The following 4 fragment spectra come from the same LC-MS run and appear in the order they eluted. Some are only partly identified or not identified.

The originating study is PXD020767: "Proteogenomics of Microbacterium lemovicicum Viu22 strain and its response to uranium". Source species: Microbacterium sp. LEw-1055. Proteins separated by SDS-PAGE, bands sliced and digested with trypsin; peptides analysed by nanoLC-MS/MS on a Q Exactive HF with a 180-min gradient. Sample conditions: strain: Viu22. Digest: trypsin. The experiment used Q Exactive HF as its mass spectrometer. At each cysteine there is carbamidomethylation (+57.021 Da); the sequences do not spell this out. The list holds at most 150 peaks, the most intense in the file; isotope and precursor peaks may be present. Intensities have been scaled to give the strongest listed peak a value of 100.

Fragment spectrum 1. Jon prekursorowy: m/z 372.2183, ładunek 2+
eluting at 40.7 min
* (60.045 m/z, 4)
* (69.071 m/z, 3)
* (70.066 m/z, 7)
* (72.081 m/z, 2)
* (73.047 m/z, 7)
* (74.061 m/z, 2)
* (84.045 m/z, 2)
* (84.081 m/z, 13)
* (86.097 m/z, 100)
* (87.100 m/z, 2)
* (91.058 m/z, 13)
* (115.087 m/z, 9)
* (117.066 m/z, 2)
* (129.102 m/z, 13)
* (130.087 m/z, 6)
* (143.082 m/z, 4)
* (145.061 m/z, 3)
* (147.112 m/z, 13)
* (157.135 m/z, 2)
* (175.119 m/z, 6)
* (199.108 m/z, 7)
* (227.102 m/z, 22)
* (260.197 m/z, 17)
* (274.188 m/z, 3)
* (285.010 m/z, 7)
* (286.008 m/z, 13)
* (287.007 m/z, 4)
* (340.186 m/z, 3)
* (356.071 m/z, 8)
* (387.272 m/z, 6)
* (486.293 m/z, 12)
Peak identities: 147.112 [y1 +K], 260.197 [y2 +I], 486.293 [y4 +PE], 145.061 [b2 +SG], 129.102 [y1-H2O], 130.087 [y1-NH3], 60.045 [a1], 117.066 [a2], 199.108 [PE-CO internal], 227.102 [PE internal], 340.186 [IPE internal], 70.066 [imm. P], 84.045 [imm. E-H2O], 84.081 [imm. K-NH3], 86.097 [imm. L/I], 87.100 [imm. L/I isotope]
Leading candidate: SGIPEIK
Confidence: very likely, 95%
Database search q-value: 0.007

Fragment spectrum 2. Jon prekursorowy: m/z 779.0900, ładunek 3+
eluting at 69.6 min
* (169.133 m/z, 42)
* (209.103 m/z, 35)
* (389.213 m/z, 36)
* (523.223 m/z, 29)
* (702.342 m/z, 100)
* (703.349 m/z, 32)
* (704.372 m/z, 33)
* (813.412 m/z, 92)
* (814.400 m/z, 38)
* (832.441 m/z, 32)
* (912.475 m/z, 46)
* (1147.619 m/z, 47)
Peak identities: 1147.619 [y10], 209.103 [b2 +HA], 523.223 [b5 +EGQ], 832.441 [b8 +PVL]
Leading candidate: HAEGQPVLVGTVSVEKSELLSR
Confidence: toss-up, 60%
Alternatives: anything else (toss-up, 40%)
Likely interfering peptide: TAGKDPATAVVVYMGGDPTDGNAK (3+, m/z 779.05): 389.213 [y4], 702.342 [y7], 813.412 [b9], 912.475 [b10]

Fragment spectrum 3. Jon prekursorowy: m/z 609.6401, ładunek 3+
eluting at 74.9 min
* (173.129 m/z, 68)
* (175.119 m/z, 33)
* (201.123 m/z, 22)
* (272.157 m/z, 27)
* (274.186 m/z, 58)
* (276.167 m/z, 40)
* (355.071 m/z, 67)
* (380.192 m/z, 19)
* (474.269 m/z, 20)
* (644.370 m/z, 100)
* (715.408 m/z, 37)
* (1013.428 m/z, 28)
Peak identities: 175.119 [y1 +R], 274.186 [y2 +V], 474.269 [y4 +AE], 644.370 [y6 +GI], 715.408 [y7 +A], 380.192 [b3 +EIH], 1013.428 [b9]
Leading candidate: EIHFANDADVAGIAEVR
Confidence: very likely, 90%
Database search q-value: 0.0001

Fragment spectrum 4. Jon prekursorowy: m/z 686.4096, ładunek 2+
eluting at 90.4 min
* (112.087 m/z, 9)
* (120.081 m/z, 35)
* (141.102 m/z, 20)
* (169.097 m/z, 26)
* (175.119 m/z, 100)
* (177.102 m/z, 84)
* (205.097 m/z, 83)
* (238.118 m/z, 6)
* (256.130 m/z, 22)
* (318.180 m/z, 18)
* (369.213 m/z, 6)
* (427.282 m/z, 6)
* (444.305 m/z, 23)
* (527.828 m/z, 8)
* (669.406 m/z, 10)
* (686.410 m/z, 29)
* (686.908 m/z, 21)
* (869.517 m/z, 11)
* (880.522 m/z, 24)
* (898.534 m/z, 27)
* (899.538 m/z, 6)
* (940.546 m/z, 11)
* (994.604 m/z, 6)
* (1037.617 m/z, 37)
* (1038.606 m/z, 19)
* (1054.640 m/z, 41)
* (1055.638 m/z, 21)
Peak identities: 175.119 [y1 +R], 444.305 [y3 +LR], 1054.640 [y9], 527.828 [y9++], 205.097 [b2 +GF], 318.180 [b3 +L], 427.282 [y3-NH3], 669.406 [y5-NH3], 869.517 [y7-NH3], 1037.617 [y9-NH3], 177.102 [a2], 686.410 [precursor++], 141.102 [PA-CO internal], 169.097 [PA internal], 238.118 [PAS-H2O internal], 256.130 [PAS internal], 369.213 [LPAS internal], 112.087 [imm. R-NH3], 120.081 [imm. F], 686.908 [precursor++ isotope], 1055.638 [y9 isotope]
Leading candidate: GFLPASLIELRR
Confidence: very likely, 90%
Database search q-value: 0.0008